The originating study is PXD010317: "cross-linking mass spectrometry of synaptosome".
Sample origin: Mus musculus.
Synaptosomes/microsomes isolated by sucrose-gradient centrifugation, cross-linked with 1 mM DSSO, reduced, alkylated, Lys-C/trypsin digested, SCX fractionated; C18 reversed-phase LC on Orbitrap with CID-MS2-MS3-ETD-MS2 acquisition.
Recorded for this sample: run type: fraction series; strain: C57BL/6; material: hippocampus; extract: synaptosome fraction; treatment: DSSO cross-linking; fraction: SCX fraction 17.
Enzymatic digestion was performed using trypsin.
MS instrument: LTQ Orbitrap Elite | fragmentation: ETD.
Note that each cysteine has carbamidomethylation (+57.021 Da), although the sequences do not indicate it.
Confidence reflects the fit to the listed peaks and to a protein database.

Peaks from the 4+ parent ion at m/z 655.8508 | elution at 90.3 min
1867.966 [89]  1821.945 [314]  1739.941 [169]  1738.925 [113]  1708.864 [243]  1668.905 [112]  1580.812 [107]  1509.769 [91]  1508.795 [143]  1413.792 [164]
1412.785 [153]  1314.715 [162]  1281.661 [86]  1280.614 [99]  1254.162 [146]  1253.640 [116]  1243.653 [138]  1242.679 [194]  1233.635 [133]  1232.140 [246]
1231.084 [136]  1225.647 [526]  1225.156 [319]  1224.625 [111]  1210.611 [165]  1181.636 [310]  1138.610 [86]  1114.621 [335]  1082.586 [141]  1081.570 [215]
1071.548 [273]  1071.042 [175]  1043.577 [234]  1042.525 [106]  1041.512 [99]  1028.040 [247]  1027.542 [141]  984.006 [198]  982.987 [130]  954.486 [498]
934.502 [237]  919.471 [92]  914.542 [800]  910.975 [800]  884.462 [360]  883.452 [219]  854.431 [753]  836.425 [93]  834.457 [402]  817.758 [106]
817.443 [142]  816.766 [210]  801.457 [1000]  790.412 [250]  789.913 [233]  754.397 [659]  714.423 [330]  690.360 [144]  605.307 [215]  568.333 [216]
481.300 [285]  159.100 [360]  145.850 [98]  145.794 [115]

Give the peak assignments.
* 801.457 = c8
* 910.975 = z17^2
* 914.542 = c9
* 854.431 = z16^2
* 754.397 = z6
* 954.486 = z8
* 834.457 = c17^2
* 159.100 = z1
* 884.462 = z7+1
* 1114.621 = c11
* 714.423 = c7
* 1821.945 = z17+1
* 481.300 = z4
* 1071.548 = c21^2+i
* 790.412 = z15^2+i
* 1028.040 = c20^2+i
* 1232.140 = c24^2
* 1708.864 = z16+1
* 934.502 = c19^2
* 1043.577 = c10
* 789.913 = z15^2
* 883.452 = z7
* 568.333 = z5
* 605.307 = z11^2
* 816.766 = z23^3
* 1242.679 = c12
* 1071.042 = c21^2
* 1739.941 = c18+i
* 1413.792 = c14+i
* 1412.785 = c14
* 690.360 = z13^2
* 1027.542 = c20^2
* 1738.925 = c18
* 1224.625 = z23^2
* 1042.525 = z9+1
* 1041.512 = z9
* 1867.966 = c19

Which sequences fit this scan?
* VGSSLRPSLEAQAVAPSAEWSKPPR, 99%

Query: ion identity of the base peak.
The peak at m/z 801.457 is assigned to c8, which represents the first 8 residues (VGSSLRPS), charge 1+.